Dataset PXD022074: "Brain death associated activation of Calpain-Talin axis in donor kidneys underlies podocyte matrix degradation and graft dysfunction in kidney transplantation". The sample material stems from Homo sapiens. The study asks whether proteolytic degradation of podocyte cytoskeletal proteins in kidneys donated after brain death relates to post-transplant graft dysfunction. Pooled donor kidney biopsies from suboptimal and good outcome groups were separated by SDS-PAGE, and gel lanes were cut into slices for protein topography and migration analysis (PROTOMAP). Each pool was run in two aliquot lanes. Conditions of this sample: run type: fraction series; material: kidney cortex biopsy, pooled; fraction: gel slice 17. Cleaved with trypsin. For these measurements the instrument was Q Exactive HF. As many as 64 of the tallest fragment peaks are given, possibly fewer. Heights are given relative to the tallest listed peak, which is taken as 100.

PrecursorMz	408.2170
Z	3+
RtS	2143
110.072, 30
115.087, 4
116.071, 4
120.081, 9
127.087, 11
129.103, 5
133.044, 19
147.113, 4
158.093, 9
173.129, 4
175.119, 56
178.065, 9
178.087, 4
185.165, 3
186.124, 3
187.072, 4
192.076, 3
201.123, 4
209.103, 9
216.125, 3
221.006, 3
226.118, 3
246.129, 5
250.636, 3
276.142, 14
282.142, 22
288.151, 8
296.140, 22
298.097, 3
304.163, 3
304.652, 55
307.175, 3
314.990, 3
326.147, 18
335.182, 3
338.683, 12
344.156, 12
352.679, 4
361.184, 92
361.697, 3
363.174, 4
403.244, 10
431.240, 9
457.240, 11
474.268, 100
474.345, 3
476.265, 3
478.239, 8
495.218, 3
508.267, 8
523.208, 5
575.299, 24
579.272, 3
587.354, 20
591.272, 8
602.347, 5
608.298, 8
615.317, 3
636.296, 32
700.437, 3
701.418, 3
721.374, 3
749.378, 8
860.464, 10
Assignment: GPAHC(+57.02)LLLGER (0.99)
Chemical formula: C52H87N17O15S
Calculated monoisotopic mass: 1221.6288 Da
Bonds covered: 8 of 10
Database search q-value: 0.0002
From protein: Nicotinate-nucleotide pyrophosphorylase [carboxylating] (QPRT, Q15274)
Taxon: Homo sapiens
Order not fixed by the main ion series: G1-A3
Peaks accounted for: 175.119: y1 +R; 304.163: y2 +E; 361.184: y3 +G; 474.268: y4 +L; 587.354: y5 +L; 700.437: y6 +L; 860.464: y7 +C(+57.02); 226.118: b3 +GPA; 363.174: b4 +H; 523.208: b5 +C(+57.02); 636.296: b6 +L; 749.378: b7 +L; 158.093: y1-NH3; 344.156: y3-NH3; 457.240: y4-NH3; 127.087: a2; 335.182: a4; 495.218: a5; 608.298: a6; 187.072: int(GE); 209.103: int(AH); 298.097: int(HC(+57.02)); 579.272: int(PAHC(+57.02)L); 110.072: imm. H; 133.044: imm. C(cam)